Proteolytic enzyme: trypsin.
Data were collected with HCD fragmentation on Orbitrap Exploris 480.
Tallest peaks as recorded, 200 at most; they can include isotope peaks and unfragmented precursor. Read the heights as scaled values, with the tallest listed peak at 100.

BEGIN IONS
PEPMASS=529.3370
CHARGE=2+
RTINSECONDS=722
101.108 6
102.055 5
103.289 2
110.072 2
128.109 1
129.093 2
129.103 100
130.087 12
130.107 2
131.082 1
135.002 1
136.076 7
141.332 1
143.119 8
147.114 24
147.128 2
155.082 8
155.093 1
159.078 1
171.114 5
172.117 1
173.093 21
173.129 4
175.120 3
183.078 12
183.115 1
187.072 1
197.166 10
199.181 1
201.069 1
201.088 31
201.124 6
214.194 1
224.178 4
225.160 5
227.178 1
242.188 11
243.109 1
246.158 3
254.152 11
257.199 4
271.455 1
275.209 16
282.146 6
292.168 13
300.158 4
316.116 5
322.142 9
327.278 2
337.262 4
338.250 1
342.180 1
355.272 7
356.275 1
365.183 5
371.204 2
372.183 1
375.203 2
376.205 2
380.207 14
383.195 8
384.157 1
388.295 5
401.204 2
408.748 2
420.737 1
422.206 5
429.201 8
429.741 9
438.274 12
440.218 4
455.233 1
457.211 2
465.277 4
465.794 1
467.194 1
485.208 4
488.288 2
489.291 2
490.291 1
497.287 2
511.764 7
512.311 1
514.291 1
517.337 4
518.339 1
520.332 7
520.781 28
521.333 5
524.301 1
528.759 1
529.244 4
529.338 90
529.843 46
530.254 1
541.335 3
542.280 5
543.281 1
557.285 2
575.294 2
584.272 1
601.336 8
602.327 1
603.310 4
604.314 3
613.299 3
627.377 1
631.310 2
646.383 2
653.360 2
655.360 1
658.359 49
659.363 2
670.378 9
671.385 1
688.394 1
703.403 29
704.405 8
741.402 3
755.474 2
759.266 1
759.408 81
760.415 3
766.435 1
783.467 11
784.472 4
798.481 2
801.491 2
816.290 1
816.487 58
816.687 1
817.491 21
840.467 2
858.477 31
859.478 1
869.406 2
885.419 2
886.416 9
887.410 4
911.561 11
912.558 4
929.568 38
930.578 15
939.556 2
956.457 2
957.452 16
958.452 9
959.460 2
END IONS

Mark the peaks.
147.11 -> y1, 275.21 -> y2, 388.30 -> y3, 517.34 -> y4, 646.38 -> y5, 703.40 -> y6, 816.49 -> y7, 408.75 -> y7^2, 929.57 -> y8, 242.19 -> b2, 355.27 -> b3, 541.34 -> b5, 670.38 -> b6, 783.47 -> b7, 911.56 -> b8, 129.10 -> y1-H2O, 130.09 -> y1-NH3, 257.20 -> y2-H2O, 798.48 -> y7-H2O, 224.18 -> b2-H2O, 225.16 -> b2-NH3, 337.26 -> b3-H2O, 338.25 -> b3-NH3, 653.36 -> b6-NH3, 766.44 -> b7-NH3, 101.11 -> a1, 214.19 -> a2, 327.28 -> a3, 755.47 -> a7, 520.33 -> parent-H2O^2, 529.34 -> parent^2, 316.12 -> GEE internal, 429.20 -> IGEE internal, 102.06 -> immonium E, 130.11 -> y1-H2O+i, 356.28 -> b3+i, 518.34 -> y4+i, 529.84 -> parent^2+i, 671.39 -> b6+i, 704.41 -> y6+i, 784.47 -> b7+i, 817.49 -> y7+i, 912.56 -> b8+i, 930.58 -> y8+i

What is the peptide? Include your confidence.
KLIGEELKK
Assignment confidence: 99%
Looks chimeric with: EAVTGYYKK (2+), giving 201.09 -> b2, 300.16 -> b3, 401.20 -> b4, 438.27 -> y3, 601.34 -> y4, 658.36 -> y5, 759.41 -> y6, 858.48 -> y7